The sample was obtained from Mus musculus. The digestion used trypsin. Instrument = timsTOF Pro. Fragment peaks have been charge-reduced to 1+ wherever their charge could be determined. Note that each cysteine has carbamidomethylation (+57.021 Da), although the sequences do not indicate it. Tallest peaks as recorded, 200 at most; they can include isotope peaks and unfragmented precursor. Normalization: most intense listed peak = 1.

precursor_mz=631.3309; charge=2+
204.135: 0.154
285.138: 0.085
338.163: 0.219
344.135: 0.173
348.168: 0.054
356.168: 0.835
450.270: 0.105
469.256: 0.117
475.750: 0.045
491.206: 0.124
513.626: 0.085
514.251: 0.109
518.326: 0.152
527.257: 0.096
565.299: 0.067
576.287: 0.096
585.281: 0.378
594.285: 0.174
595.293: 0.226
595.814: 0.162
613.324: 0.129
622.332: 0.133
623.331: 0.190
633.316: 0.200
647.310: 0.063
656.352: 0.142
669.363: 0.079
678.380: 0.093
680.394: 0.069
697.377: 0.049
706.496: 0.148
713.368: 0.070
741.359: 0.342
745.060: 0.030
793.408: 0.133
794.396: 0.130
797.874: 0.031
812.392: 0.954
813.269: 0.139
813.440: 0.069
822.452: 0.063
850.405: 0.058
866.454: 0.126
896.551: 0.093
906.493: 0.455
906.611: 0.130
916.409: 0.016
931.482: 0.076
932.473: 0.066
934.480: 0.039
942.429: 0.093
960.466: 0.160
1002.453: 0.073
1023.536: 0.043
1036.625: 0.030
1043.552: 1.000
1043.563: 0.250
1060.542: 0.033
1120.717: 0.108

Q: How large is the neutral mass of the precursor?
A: Evaluating 2 × (m/z − 1.00728) gives 1260.647 Da.

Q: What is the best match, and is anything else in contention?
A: AFHLDLDFVGK
Posterior probability: 99%

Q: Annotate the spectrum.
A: y9 1043.552, b7 812.392, b3 356.168, y8 906.493, b3-H2O 338.163, y10++ 595.814, y2 204.135, y7 793.408, precursor-H2O++ 622.332, b4 469.256, y4 450.270, y6 678.380, y5 565.299

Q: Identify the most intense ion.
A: The peak at m/z 1043.552 is y9: the last 9 residues (HLDLDFVGK), charge 1+.

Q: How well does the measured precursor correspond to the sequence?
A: Compared with the calculated m/z (631.3324), the error amounts to -2.4 ppm.

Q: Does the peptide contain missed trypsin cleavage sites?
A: None were missed.